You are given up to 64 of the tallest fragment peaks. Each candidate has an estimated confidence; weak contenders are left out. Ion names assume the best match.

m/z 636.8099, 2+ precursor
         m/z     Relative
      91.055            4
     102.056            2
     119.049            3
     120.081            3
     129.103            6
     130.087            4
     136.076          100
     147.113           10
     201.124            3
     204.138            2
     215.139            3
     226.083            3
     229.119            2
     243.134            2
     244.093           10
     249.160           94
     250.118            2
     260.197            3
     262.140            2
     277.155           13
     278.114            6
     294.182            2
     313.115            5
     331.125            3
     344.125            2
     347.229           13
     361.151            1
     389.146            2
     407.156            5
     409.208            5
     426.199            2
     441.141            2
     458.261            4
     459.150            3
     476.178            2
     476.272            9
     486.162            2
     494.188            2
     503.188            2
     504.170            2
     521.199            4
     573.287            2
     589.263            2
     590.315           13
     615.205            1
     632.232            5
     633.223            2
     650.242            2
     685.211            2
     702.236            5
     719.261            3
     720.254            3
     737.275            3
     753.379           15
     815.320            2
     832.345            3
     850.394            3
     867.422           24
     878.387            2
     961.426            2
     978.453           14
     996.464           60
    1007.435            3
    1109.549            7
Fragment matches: y1 +K (147.11); y2 +I (260.20); y3 +S (347.23); y4 +E (476.27); y5 +N (590.32); y6 +Y (753.38); y7 +N (867.42); y8 +E (996.46); y9 +I (1109.55); b2 +YI (277.16); y1-H2O (129.10); y1-NH3 (130.09); y4-H2O (458.26); y5-NH3 (573.29); y7-NH3 (850.39); y8-H2O (978.45); a2 (249.16); int. SI (201.12); int. IE-CO (215.14); int. EN-H2O (226.08); int. IE (243.13); int. EN (244.09); int. NY-CO (250.12); int. NY (278.11); int. NES-H2O (313.12); int. NES (331.13); int. ENY-H2O (389.15); int. ENY (407.16); int. YNES (494.19); int. ENYN (521.20); immonium E (102.06); immonium Y (136.08)
Peptide: YIENYNESIK
Assignment confidence: 0.99
PTMs: none
Molecular formula: C57H85N13O20
Precursor error: +1.5 ppm
Intensity explained: 85%
Protein match: Mannonate dehydratase (uxuA, A0A0B7H3E3)
Position in protein: 82-91
Measured neutral mass: 1271.605 Da

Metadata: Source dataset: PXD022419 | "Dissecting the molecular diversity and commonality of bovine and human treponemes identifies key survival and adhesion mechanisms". Sample details: organism: Treponema phagedenis; material: cell pellet. The sample was digested using trypsin. These spectra were measured on Q Exactive.